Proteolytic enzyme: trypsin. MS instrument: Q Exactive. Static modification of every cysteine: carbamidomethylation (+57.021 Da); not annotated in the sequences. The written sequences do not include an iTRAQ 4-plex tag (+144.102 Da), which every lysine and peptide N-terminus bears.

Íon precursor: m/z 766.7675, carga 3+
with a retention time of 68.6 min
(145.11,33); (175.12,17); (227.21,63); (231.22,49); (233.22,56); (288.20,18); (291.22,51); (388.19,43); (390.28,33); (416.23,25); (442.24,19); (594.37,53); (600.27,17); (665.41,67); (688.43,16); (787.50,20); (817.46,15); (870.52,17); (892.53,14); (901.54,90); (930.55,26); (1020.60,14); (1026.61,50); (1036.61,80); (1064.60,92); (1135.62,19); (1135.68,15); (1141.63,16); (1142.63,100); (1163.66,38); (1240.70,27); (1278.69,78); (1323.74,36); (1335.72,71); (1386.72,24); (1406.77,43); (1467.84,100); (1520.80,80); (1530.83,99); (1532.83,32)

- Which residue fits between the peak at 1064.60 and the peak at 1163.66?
  A residue mass of 99.07, that of valine (V), matches the observed gap of 99.06.

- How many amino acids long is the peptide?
  The peptide has 18 residues.

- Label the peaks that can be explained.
  y1 at 291.22, y2 at 390.28, y4 at 594.37, y5 at 665.41, y7 at 892.53, y9 at 1020.60, y10 at 1135.62, b3 at 416.23, b4 at 688.43, b5 at 787.50, b6 at 901.54, b7 at 1064.60, b8 at 1163.66, b9 at 1278.69, b10 at 1335.72, b11 at 1406.77, b12 at 1520.80, b13 2+ at 817.46, a7 at 1036.61, a8 at 1135.68, tag ion at 145.11

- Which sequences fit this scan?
  VGDKVNYVN[Deamidated]GANIAGFVK
Certainty: 99%

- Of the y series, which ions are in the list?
  y1, y2, y4, y5, y7, y9 and y10.

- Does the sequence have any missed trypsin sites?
  Cleavage did not occur after K4; the total is 1.